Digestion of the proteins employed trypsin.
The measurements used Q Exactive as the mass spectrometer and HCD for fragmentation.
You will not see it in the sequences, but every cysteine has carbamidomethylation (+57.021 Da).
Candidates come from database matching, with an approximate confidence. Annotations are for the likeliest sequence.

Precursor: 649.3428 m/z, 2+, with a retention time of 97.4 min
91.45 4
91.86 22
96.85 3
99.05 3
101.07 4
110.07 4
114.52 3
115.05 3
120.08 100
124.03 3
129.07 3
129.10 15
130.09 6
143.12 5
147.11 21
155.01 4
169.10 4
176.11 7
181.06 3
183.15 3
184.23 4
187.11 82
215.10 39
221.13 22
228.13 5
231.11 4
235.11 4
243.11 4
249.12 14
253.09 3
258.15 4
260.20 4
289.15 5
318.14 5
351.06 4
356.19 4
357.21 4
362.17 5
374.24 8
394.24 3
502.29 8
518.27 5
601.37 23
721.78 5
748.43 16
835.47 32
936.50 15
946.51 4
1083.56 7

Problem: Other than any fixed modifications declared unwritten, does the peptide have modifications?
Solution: No, none.

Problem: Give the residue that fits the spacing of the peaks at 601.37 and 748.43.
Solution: The residue matching the gap of 147.06 is phenylalanine (F), residue mass 147.07.

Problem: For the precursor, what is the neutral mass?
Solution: M = (m/z − 1.00728) × 2 = 1296.671 Da.

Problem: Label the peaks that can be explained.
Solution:
147.11: y1 +K
260.20: y2 +I
374.24: y3 +N
502.29: y4 +Q
601.37: y5 +V
748.43: y6 +F
835.47: y7 +S
936.50: y8 +T
215.10: b2 +DV
362.17: b3 +F
129.10: y1-18
130.09: y1-17
357.21: y3-17
187.11: a2
221.13: int(FT-28)
228.13: int(VQ)
231.11: int(FT-18)
235.11: int(SF)
243.11: int(QN)
249.12: int(FT)
101.07: imm. Q
120.08: imm. F

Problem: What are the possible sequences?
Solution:
1) DVFTSFVQNIK: firm